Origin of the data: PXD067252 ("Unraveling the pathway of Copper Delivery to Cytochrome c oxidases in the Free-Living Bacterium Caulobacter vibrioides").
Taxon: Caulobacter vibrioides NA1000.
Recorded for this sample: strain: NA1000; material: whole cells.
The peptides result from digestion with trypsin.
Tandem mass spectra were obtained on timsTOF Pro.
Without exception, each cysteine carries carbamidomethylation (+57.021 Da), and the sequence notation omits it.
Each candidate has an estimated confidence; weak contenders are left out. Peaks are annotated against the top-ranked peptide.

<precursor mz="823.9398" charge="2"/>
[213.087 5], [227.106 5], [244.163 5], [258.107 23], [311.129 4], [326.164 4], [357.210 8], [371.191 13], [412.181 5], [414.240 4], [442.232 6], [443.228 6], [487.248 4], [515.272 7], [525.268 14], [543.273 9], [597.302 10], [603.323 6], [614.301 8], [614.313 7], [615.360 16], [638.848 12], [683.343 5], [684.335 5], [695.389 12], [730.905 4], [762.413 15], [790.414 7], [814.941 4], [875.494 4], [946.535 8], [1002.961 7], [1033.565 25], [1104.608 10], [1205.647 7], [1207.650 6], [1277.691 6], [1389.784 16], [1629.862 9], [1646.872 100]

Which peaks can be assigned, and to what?
244.163 y2 | 487.248 y4 | 762.413 y6 | 875.494 y7 | 946.535 y8 | 1033.565 y9 | 1104.608 y10 | 1205.647 y11 | 603.323 y11++ | 638.848 y12++ | 1389.784 y13 | 695.389 y13++ | 730.905 y14++ | 258.107 b3 | 371.191 b4 | 442.232 b5 | 543.273 b6 | 614.313 b7 | 525.268 b6-H2O | 683.343 b8-H2O | 814.941 precursor-H2O++ | 1646.872 precursor | 357.210 int ALAT

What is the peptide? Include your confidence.
DAALATASALFKDQPK (confidence 99%)

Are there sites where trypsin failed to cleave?
The number of missed sites is 1: after K12.

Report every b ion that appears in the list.
b3, b4, b5, b6 and b7.

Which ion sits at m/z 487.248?
The peak at m/z 487.248 is the ion y4, which here means the last 4 residues (DQPK), charge 1+.